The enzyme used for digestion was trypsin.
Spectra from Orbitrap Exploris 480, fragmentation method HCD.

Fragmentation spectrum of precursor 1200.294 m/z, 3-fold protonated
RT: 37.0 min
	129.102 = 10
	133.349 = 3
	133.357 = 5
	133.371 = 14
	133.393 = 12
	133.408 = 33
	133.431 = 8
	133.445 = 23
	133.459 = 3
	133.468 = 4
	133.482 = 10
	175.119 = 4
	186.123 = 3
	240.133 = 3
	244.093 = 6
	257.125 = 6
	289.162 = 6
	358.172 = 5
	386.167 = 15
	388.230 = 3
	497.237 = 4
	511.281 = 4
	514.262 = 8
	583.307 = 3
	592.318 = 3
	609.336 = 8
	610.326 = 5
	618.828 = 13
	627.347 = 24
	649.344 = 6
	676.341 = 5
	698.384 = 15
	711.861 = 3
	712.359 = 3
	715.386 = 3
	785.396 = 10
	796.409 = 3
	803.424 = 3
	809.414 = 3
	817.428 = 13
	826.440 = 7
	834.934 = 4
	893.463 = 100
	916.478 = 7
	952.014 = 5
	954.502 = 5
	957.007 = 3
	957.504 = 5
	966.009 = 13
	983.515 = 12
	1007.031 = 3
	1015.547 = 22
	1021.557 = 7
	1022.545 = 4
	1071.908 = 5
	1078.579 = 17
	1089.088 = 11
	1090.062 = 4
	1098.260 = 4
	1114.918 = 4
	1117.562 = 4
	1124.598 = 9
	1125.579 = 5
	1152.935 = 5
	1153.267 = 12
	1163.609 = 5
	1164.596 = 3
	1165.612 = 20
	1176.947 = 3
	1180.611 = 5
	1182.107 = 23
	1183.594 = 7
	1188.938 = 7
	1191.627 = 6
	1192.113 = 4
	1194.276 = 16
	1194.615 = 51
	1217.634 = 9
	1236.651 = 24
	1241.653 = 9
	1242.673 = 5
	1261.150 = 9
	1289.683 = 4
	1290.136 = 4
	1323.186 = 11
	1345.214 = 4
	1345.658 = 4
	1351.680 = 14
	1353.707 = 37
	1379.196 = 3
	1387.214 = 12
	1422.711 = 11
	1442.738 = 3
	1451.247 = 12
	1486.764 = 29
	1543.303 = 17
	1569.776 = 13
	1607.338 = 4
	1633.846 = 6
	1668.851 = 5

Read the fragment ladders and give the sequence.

The neutral mass of the precursor (m/z 1200.294, 3+) is 3597.860 Da.

y ladder as read from the C-terminus, with water plus a proton (19.018) as the base:
y1 175.119: +156.101 = R
y ion 289.162: +114.043 = a gap consistent with N, or G + G
y ion 388.230: +99.068 = V
y ion 592.318: +204.088 = a gap that fits F + G (order open)
y ion 649.344: +57.026 = G
y ion 796.409: +147.065 = F
y ion 893.463: +97.054 = P
y ion 1021.557: +128.094 = K
y ion 1078.579: +57.022 = G
y ion 1165.612: +87.033 = S
y ion 1236.651: +71.039 = A
y ion 1351.680: +115.029 = D
y ion 1422.711: +71.031 = A
y ion 1569.776: +147.065 = F
y ion 1668.851: +99.075 = V
Step from the final y ion to the whole peptide (MH+): 1930.02 = a gap, left open

b series, read from the N-terminus, beginning at a proton (1.007):
b ion 257.125: +256.118 = a gap consistent with Q + Q
b ion 386.167: +129.042 = E
b ion 514.262: +128.095 = K
b ion 627.347: +113.085 = L/I
b ion 698.384: +71.037 = A
b ion 826.440: +128.056 = Q
b ion 954.502: +128.062 = Q
b ion 1117.562: +163.060 = Y
b ion 1486.764: +369.202 = a gap, left open
b ion 1633.846: +147.082 = F

From b 1633.846, y 1668.851 and the neutral mass: 297.18 = a gap, left open

Combined: (256.118 Da)EKLAQQY(369.202 Da)F(297.18 Da)VFADASGKPFG(204.088 Da)V(114.043 Da)R. These steps give only the mass of each gap. L stands for leucine or isoleucine, which have the same mass.

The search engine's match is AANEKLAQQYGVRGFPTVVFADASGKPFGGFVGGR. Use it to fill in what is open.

256.118 Da is AAN, whose residues add up to 256.117.
369.202 Da is GVRG, whose residues add up to 369.212.
297.18 Da is PTV, whose residues add up to 297.169.
204.088 Da is GF, whose residues add up to 204.090.
114.043 Da is GG, whose residues add up to 114.043.
The whole peptide comes to 3597.848 Da, against 3597.860 measured.

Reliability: 99%
Fragment matches: y1 +R at 175.119, y3 +GG at 289.162, y4 +V at 388.230, y6 +GF at 592.318, y7 +G at 649.344, y8 +F at 796.409, y9 +P at 893.463, y10 +K at 1021.557, y10^2+ at 511.281, y11 +G at 1078.579, y12 +S at 1165.612, y12^2+ at 583.307, y13 +A at 1236.651, y13^2+ at 618.828, y14 +D at 1351.680, y14^2+ at 676.341, y15 +A at 1422.711, y15^2+ at 711.861, y16 +F at 1569.776, y16^2+ at 785.396, y17 +V at 1668.851, y17^2+ at 834.934, y20^2+ +PTV at 983.515, y23^2+ +RGF at 1163.609, y25^2+ +GV at 1241.653, y26^2+ +Y at 1323.186, y27^2+ +Q at 1387.214, y28^2+ +Q at 1451.247, y30^2+ +LA at 1543.303, y31^2+ +K at 1607.338, y32^3+ +E at 1114.918, y33^3+ +N at 1152.935, b3 +AAN at 257.125, b4 +E at 386.167, b5 +K at 514.262, b6 +L at 627.347, b7 +A at 698.384, b8 +Q at 826.440, b9 +Q at 954.502, b10 +Y at 1117.562, b13^2+ +GVR at 715.386, b14 +G at 1486.764, b15 +F at 1633.846, b15^2+ at 817.428, b17^2+ +PT at 916.478, b18^2+ +V at 966.009, b19^2+ +V at 1015.547, b20^2+ +F at 1089.088, b21^2+ +A at 1124.598, b22^2+ +D at 1182.107, b23^2+ +A at 1217.634, b24^2+ +S at 1261.150, b26^2+ +GK at 1353.707, y28-NH3^2+ at 1442.738, b5-NH3 at 497.237, b6-H2O at 609.336, b6-NH3 at 610.326, b8-NH3 at 809.414, b18-H2O^2+ at 957.007, b18-NH3^2+ at 957.504, b19-NH3^2+ at 1007.031, a4 at 358.172, p-H2O^3+ at 1194.276, p-NH3^3+ at 1194.615, int(GK) at 186.123, int(NE) at 244.093, y15^2+ 13C at 712.359, y33^3+ 13C at 1153.267